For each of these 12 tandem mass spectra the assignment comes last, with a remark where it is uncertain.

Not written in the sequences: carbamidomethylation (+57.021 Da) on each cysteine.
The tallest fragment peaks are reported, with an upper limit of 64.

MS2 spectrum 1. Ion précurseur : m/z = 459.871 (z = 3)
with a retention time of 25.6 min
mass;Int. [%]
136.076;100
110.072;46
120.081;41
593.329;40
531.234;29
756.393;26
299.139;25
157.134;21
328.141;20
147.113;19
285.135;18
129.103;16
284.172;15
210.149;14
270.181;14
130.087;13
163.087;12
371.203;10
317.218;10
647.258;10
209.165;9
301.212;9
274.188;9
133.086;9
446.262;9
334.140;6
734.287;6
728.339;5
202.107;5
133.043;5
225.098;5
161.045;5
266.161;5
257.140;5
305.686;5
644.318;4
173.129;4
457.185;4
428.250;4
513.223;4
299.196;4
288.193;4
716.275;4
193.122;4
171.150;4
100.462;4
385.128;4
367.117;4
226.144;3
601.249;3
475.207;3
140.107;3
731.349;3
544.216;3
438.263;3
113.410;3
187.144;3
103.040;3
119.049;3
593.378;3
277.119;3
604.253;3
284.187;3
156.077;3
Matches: {"(carb)-FHFGDSLCSHK": 0.85}
Modified residues: carbamylation on the N-terminus
Calculated mass: 1376.5932 Da
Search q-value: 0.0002
Taxon: Mus musculus
Identified fragments: immonium H (110.072), immonium F (120.081), y4 (531.234), b2 (328.141), y1 (147.113), y1-H2O (129.103), y2 (284.172), y1-NH3 (130.087), a1 (163.087), y3 (371.203), b5 (647.258), b6 (734.287), immonium C(cam) (133.043), y2-H2O (266.161), y5 (644.318), int. HFGD (457.185), y4-H2O (513.223), b6-H2O (716.275), int. CSH (385.128), int. CSH-H2O (367.117), b3 (475.207), y6 (731.349)

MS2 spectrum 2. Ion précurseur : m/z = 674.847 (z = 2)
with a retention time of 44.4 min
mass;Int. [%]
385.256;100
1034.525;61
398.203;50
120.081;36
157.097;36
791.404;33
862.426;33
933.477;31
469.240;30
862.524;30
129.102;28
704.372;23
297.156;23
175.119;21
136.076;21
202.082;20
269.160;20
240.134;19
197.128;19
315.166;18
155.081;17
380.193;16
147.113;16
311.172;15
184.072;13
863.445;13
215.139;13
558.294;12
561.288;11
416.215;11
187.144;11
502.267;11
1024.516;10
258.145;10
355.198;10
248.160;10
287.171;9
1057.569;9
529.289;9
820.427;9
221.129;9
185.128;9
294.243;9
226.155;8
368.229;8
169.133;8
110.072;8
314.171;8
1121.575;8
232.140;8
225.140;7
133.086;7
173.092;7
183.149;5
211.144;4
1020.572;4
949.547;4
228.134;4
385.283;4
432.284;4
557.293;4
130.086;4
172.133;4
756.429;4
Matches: {"(carb)-GTITAASGFDPLR": 0.90}
Modified residues: carbamylation on the N-terminus
Calculated mass: 1347.6783 Da
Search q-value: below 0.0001
Taxon: Mus musculus
Identified fragments: y3 (385.256), y10 (1034.525), b4-H2O (398.203), immonium F (120.081), y7 (791.404), y9 (933.477), b5-H2O (469.240), y6 (704.372), b3-H2O (297.156), y1 (175.119), b2 (202.082), int. TI-H2O (197.128), b3 (315.166), int. TA-H2O (155.081), b2-H2O (184.072), int. TI (215.139), b4 (416.215), int. TI-CO (187.144), a3 (287.171), y3-NH3 (368.229), int. TA (173.092), int. PL-CO (183.149), int. PL (211.144)

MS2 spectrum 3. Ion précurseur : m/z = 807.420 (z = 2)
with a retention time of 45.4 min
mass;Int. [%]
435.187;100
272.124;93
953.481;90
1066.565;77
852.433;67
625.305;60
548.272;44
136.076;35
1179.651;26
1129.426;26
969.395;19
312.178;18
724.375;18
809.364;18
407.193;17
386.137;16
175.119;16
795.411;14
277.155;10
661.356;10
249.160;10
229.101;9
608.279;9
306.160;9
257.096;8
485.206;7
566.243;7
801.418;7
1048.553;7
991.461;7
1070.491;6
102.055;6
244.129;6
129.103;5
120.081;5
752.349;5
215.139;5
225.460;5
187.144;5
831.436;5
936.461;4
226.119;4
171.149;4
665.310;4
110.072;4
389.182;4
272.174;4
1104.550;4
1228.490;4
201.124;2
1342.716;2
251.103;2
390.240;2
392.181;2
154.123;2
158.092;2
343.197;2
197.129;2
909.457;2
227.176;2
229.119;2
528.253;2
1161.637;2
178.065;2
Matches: {"(carb)-DLYILTGAVPSEHR": 0.85}
Modified residues: carbamylation on the N-terminus
Calculated mass: 1612.8209 Da
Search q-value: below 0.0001
Taxon: Mus musculus
Identified fragments: b3 (435.187), b2 (272.124), y9 (953.481), y10 (1066.565), y8 (852.433), y5 (625.305), b4 (548.272), immonium Y (136.076), y11 (1179.651), y2 (312.178), y6 (724.375), a3 (407.193), y1 (175.119), y7 (795.411), int. LY (277.155), b5 (661.356), int. LY-CO (249.160), y5-NH3 (608.279), b7-H2O (801.418), y10-H2O (1048.553), immonium E (102.055), a2 (244.129), int. LT (215.139), int. LT-CO (187.144), y9-NH3 (936.461), immonium H (110.072), y12 (1342.716), int. LYI (390.240), y1-NH3 (158.092), int. LTGA (343.197), int. VP (197.129), int. IL (227.176), y4 (528.253), y11-H2O (1161.637)

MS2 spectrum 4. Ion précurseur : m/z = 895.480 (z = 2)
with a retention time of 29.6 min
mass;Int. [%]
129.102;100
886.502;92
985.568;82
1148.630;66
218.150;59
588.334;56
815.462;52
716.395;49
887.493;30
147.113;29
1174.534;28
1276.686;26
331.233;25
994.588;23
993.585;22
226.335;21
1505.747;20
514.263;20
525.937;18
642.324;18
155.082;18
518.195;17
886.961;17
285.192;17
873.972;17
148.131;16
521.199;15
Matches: {"(carb)-KINDQYVAVQGAELAK": 0.85}
Modified residues: carbamylation on the N-terminus
Calculated mass: 1788.9370 Da
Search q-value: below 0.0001
Taxon: Mus musculus
Identified fragments: y1-H2O (129.102), y9 (886.502), y10 (985.568), y11 (1148.630), y2 (218.150), y6 (588.334), y8 (815.462), y7 (716.395), y1 (147.113), y12 (1276.686), y3 (331.233), y14 (1505.747), b4 (514.263), b5 (642.324), prec-NH3^2 (886.961), b2 (285.192), int. NDQY (521.199)

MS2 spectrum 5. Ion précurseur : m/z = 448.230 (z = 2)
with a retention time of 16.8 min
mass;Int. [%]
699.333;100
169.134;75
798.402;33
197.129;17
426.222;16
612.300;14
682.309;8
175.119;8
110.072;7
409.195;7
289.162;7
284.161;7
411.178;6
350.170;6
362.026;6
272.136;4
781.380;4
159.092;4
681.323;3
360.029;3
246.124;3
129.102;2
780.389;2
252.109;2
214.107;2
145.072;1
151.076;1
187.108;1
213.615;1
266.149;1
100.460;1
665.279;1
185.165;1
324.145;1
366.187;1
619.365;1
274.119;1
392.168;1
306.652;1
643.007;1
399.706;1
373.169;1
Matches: {"PVSWHNR": 0.99}
Modified residues: none
Calculated mass: 894.4460 Da
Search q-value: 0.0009
Taxon: Mus musculus
Identified fragments: y5 (699.333), a2 (169.134), y6 (798.402), b2 (197.129), y3 (426.222), y4 (612.300), y5-NH3 (682.309), y1 (175.119), immonium H (110.072), y3-NH3 (409.195), y2 (289.162), b3 (284.161), int. SWH (411.178), y5^2 (350.170), y2-NH3 (272.136), y6-NH3 (781.380), immonium W (159.092), y5-H2O (681.323), int. SW-CO (246.124), y6-H2O (780.389), int. HN (252.109), int. VS (187.108), b3-H2O (266.149), int. WH (324.145), int. SW (274.119), y4^2 (306.652), y6^2 (399.706)

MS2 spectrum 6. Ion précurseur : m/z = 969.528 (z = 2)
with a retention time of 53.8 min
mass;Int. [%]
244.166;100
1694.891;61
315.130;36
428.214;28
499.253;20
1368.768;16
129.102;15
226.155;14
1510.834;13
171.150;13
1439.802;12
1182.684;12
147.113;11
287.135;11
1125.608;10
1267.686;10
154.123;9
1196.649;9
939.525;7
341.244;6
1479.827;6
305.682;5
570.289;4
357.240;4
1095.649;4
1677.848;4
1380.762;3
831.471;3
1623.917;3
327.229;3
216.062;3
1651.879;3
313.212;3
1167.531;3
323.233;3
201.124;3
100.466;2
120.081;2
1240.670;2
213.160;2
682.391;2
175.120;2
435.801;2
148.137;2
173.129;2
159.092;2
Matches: {"(carb)-GDVLAAWSGIRPLVTDPK": 0.90}
Modified residues: carbamylation on the N-terminus
Calculated mass: 1937.0371 Da
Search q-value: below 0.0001
Taxon: Mus musculus
Identified fragments: y2 (244.166), b16 (1694.891), b3 (315.130), b4 (428.214), b5 (499.253), y12 (1368.768), y1-H2O (129.102), y2-H2O (226.155), y14 (1510.834), y13 (1439.802), y11 (1182.684), y1 (147.113), a3 (287.135), b6 (570.289), y10 (1095.649), b16-NH3 (1677.848), y15 (1623.917), b2 (216.062), int. VT (201.124), int. VL (213.160), int. VT-CO (173.129), immonium W (159.092)

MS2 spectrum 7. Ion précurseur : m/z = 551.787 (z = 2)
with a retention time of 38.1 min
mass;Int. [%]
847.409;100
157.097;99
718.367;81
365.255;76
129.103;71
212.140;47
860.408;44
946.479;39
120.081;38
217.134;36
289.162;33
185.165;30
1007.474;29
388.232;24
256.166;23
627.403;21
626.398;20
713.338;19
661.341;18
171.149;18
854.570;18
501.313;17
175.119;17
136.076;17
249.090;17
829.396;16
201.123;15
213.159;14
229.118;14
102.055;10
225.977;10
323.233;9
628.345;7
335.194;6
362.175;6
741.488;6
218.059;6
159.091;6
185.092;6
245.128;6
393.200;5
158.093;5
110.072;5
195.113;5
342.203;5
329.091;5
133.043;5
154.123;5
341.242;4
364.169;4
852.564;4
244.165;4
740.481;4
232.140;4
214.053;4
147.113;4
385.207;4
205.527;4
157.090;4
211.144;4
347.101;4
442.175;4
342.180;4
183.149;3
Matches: {"(carb)-LVEGCLVGGR": 0.85}
Modified residues: carbamylation on the N-terminus
Calculated mass: 1101.5601 Da
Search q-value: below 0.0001
Taxon: Mus musculus
Identified fragments: y8 (847.409), b1 (157.097), y7 (718.367), a1 (129.103), y9 (946.479), y3 (289.162), int. LV-CO (185.165), y4 (388.232), b2 (256.166), y6 (661.341), y5 (501.313), y1 (175.119), y8-H2O (829.396), int. VE-CO (201.123), int. LV (213.159), int. VE (229.118), immonium E (102.055), int. GC (218.059), y1-NH3 (158.093), int. EGC-H2O (329.091), immonium C(cam) (133.043), y2 (232.140), b3 (385.207), int. EGC (347.101)

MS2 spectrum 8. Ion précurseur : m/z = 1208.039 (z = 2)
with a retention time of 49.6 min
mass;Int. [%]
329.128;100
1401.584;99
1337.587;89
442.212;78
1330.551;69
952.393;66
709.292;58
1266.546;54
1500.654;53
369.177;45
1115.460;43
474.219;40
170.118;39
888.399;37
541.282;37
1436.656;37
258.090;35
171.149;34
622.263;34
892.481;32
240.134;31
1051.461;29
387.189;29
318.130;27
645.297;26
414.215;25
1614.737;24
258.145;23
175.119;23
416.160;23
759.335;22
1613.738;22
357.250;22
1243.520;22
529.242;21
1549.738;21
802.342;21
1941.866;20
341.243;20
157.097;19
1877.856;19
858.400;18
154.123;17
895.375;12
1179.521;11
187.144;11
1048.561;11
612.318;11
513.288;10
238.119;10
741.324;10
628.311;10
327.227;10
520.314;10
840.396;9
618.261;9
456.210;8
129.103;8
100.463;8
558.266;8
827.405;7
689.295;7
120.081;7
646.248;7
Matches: {"(carb)-LTESPCALVASQYGWSGNM(ox)ER": 0.90}
Modified residues: carbamylation on the N-terminus and oxidation on M19
Calculated mass: 2414.0631 Da
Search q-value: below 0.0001
Taxon: Mus musculus
Identified fragments: int. PCA (329.128), y12 (1401.584), y12-CH4SO (1337.587), int. PCAL (442.212), y11 (1330.551), y8 (952.393), y6 (709.292), y11-CH4SO (1266.546), y13 (1500.654), b3-H2O (369.177), y9 (1115.460), b4 (474.219), y8-CH4SO (888.399), int. PCALV (541.282), y13-CH4SO (1436.656), int. PC (258.090), y5 (622.263), b2-H2O (240.134), y9-CH4SO (1051.461), b3 (387.189), int. TES (318.130), y6-CH4SO (645.297), y14+i (1614.737), b2 (258.145), y1 (175.119), int. SPCA (416.160), y14 (1613.738), y10 (1243.520), y14-CH4SO (1549.738), b7 (802.342), y17 (1941.866), b1 (157.097), y17-CH4SO (1877.856), y7 (895.375), y10-CH4SO (1179.521), int. PCALVA (612.318), b4-H2O (456.210), a1 (129.103), y5-CH4SO (558.266)

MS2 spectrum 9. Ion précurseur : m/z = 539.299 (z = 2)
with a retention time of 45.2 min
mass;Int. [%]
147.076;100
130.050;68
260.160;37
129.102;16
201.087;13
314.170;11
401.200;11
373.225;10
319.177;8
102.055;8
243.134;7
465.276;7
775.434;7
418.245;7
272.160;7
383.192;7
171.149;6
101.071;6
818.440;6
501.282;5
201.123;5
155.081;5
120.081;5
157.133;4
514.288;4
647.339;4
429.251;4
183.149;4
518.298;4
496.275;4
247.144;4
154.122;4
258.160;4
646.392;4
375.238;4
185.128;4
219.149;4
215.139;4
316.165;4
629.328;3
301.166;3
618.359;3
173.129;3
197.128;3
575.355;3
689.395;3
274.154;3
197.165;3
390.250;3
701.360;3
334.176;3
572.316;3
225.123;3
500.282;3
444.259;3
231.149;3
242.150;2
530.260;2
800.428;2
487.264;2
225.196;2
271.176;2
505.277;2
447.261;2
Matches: {"(carb)-KFVSLAELQ": 0.75}
Identified fragments: y1 (147.076), y1-NH3 (130.050), y2 (260.160), int. AE (201.087), int. LAE (314.170), int. SLAE (401.200), b2 (319.177), immonium E (102.055), y2-NH3 (243.134), b3 (418.245), int. SLA (272.160), immonium Q (101.071), b7 (818.440), int. SL (201.123), immonium F (120.081), int. LA-CO (157.133), int. FV (247.144), int. LA (185.128), int. FV-CO (219.149), int. FVS-H2O (316.165), b2-H2O (301.166), b5 (618.359), int. SL-CO (173.129), b6 (689.395), a3 (390.250), int. FVS (334.176), y2-H2O (242.150), b7-H2O (800.428), b4-H2O (487.264), b4 (505.277), int. FVSL (447.261)

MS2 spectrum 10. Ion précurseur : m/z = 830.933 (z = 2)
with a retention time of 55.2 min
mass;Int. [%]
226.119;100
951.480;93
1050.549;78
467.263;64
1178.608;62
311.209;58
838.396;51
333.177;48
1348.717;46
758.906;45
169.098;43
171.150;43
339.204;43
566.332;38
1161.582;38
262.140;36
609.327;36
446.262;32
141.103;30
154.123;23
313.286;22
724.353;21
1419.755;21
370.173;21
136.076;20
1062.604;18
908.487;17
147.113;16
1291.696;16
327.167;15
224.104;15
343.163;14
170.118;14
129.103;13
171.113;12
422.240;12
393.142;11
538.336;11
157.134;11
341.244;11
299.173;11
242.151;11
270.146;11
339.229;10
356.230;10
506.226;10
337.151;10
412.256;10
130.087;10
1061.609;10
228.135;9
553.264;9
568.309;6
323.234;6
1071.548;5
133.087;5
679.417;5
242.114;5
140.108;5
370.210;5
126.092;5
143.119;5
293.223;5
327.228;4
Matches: {"(carb)-TPAGLQVLNDYLADK": 0.85}
Modified residues: carbamylation on the N-terminus
Calculated mass: 1659.8468 Da
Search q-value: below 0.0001
Identified fragments: int. PAG (226.119), y8 (951.480), y9 (1050.549), int. PAGLQ (467.263), y10 (1178.608), y7 (838.396), y3 (333.177), y12 (1348.717), y14^2 (758.906), int. PA (169.098), int. PAGL (339.204), int. PAGLQV (566.332), y10-NH3 (1161.582), y2 (262.140), y5 (609.327), y4 (446.262), int. PA-CO (141.103), y6 (724.353), y13 (1419.755), b4 (370.173), immonium Y (136.076), y1 (147.113), y11 (1291.696), b2-H2O (224.104), int. LND (343.163), y1-H2O (129.103), int. GL (171.113), int. NDY (393.142), int. GLQ (299.173), int. LQ (242.151), int. LNDY (506.226), y1-NH3 (130.087), int. QV (228.135), b2 (242.114), int. AGLQ (370.210), int. GL-CO (143.119)

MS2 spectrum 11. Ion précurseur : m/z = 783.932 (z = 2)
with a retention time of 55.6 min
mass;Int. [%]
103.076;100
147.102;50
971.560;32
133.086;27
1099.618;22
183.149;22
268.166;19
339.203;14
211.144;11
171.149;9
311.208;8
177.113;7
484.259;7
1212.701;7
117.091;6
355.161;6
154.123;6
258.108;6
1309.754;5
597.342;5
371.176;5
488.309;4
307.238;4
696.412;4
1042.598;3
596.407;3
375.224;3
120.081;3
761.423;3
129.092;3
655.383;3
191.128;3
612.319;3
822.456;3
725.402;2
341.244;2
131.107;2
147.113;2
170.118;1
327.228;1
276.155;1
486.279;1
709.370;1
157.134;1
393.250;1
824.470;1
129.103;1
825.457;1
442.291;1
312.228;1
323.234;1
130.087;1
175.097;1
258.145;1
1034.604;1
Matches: {"(carb)-DVPLGAPLCIIVEK": 0.85}
Modified residues: carbamylation on the N-terminus
Calculated mass: 1565.8487 Da
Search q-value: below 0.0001
Taxon: Mus musculus
Identified fragments: y8 (971.560), y10 (1099.618), int. PLG (268.166), int. PLGA (339.203), int. PLCI (484.259), y11 (1212.701), b3 (355.161), b2 (258.108), y12 (1309.754), int. PLCII (597.342), int. PLC (371.176), y4 (488.309), int. PLCIIV (696.412), y9 (1042.598), y3 (375.224), y6 (761.423), y12^2 (655.383), y1 (147.113), y2 (276.155), y8^2 (486.279), y1-H2O (129.103), y1-NH3 (130.087), y2-H2O (258.145)

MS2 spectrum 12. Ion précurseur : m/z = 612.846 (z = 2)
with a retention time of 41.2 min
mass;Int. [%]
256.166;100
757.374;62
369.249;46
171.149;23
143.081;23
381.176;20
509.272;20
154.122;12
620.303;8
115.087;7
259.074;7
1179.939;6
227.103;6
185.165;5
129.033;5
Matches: {"(carb)-VLLVPGPEKET": 0.40}
Identified fragments: b2 (256.166), y7 (757.374), b3 (369.249), b1 (143.081), int. PGPE (381.176), int. PGPEK (509.272), a1 (115.087), int. PE (227.103)

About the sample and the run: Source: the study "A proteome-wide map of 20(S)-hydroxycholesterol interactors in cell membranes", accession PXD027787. The biological material was derived from Mus musculus. Sample details: strain: NIH3T3; material: cell lysate; extract: biotinylated 20(S)-hydroxycholesterol probe pulldown. Protease used: trypsin. Tandem mass spectra were obtained by HCD.